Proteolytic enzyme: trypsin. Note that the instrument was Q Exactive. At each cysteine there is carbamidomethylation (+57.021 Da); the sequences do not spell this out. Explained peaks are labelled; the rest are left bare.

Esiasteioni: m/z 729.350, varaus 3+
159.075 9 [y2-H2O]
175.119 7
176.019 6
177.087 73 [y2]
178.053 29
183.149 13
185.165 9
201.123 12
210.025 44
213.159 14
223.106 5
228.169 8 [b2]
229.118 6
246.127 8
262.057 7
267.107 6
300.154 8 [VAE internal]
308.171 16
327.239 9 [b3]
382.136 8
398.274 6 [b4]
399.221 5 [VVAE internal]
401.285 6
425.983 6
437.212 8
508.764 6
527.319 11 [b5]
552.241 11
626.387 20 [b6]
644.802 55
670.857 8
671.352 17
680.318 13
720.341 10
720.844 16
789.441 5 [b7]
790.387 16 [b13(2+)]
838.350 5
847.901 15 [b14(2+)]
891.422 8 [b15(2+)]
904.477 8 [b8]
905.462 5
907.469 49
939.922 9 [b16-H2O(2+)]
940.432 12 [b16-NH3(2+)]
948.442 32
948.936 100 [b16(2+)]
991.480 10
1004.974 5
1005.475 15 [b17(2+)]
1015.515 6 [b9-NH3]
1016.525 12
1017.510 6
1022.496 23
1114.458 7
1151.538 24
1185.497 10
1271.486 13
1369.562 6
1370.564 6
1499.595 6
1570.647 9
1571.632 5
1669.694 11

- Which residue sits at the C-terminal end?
  A, alanine.

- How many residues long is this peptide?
  19 residues long.

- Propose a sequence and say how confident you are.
  KVVAEVYDQERFDN[+0.9840]SDLSA
Assignment confidence: 0.98

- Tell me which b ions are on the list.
  b2, b3, b4, b5, b6, b7, b8, b13, b14, b15, b16 and b17.